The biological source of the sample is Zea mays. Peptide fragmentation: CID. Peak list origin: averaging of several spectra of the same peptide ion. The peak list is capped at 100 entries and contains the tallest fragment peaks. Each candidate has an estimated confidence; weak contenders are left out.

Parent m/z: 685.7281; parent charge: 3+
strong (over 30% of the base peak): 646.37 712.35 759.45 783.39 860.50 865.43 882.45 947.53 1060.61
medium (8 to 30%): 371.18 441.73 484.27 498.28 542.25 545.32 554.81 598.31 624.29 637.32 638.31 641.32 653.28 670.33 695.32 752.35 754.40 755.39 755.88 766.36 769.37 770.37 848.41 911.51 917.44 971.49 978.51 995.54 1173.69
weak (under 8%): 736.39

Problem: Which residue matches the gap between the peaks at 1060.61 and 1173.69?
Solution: Gap: 113.08 | Match: leucine or isoleucine (L/I) | Residue mass: 113.08

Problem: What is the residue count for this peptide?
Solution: Length: 19 residues.

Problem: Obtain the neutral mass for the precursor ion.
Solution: Applying (m/z − 1.00728) × 3 yields 2054.162 Da.

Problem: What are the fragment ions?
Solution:
mz,ion
545.32,y(5)
646.37,y(6)
759.45,y(7)
860.50,y(8)
947.53,y(9)
1060.61,y(10)
1173.69,y(11)
371.18,b(3)
484.27,b(4)
598.31,b(5)
712.35,b(6)
783.39,b(7)
882.45,b(8)
995.54,b(9)
695.32,b(6)-NH3
766.36,b(7)-NH3
865.43,b(8)-NH3
978.51,b(9)-NH3
755.39,a(7)

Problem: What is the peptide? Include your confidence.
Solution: LQELNNAVIISTITGDLIK (99%)

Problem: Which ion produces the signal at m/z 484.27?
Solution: The annotation at m/z 484.27 is b(4), which stands for the first 4 residues (LQEL), charge 1+.

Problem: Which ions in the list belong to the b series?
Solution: b3, b4, b5, b6, b7, b8 and b9.

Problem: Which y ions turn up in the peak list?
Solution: y5, y6, y7, y8, y9, y10 and y11.